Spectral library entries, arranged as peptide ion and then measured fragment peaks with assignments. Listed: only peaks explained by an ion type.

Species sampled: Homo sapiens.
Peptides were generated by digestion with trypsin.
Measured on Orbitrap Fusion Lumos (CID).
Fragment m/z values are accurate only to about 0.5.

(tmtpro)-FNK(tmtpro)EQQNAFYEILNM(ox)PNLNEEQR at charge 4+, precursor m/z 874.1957
500.1  321 (y8++ or b3++)
630.7  163 (y10++)
675.2  202 (y5)
784.8  162 (b8++)
858.4  476 (b9++)
939.9  140 (b10++)
999.3  999 (y8)
1004.8  357 (b11++)
1061.4  314 (b12++)
1117.3  296 (b13++)
1146.3  173 (y9)
1174.5  208 (b14++)
1247.9  494 (b15++)
1260.3  233 (y10)
1261.3  138 (y10 M+1)
Reliability: 0.99